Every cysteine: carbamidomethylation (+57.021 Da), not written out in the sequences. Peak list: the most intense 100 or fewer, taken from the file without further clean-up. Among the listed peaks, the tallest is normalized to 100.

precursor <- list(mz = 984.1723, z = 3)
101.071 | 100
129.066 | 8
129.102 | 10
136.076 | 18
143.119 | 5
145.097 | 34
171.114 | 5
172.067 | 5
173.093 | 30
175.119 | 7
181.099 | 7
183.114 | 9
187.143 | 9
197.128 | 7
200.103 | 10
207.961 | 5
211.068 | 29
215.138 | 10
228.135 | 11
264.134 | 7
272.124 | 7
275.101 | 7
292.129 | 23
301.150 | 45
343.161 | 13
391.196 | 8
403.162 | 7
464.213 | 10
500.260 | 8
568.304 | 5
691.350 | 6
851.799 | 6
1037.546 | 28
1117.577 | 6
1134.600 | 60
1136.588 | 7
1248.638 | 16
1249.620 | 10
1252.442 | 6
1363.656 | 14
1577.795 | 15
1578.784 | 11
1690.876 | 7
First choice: TAQYQVQDGVAVITLDNPPVNGLGHSTR [0.90]
PTMs: none
Chemical formula: C127H204N38O43
Calculated monoisotopic mass: 2949.4944 Da
Error: +0.2 ppm
Share of listed intensity explained: 80%
Cleavages seen: 12 of 27
From protein: 3-hydroxyacyl-CoA dehydrogenase (H16_A1526, Q0KBG3)
Taxon: Cupriavidus necator
Measured neutral mass: 2949.495 Da
Order taken from the database: T1-A2, Q5-V6, Q7-V12, T14-L15, P19-G24, H25-T27
Explained peaks:
  101.071 imm Q
  1134.600 y_11
  301.150 b_3
  145.097 a_2
  173.093 b_2
  1037.546 y_10
  292.129 internal QY
  136.076 imm Y
  1248.638 y_12
  1577.795 y_15
  1363.656 y_13
  343.161 internal VQD
  228.135 internal QV
  215.138 internal IT
  464.213 b_4
  200.103 internal AQ
  187.143 internal IT-CO
  500.260 y_4
  391.196 internal YQV
  1690.876 y_16
  197.128 internal PV
  175.119 y_1
  272.124 internal DGV
  264.134 internal QY-CO
  1117.577 y_11-NH3
  691.350 b_6
  171.114 internal VA
  143.119 internal VA-CO

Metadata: Material from Cupriavidus necator H16 was analysed. Recorded for this sample: strain: Re2058/pCB113 (derived from H16); material: promoter pull-down eluate from crude protein extract; medium: mineral salts medium with canola oil and urea; treatment: promoter DNA pull-down. Proteolytic enzyme: trypsin. Spectra were acquired on Q Exactive HF. The peak lists were processed by MaxQuant, which moves fragments of known charge to their 1+ m/z.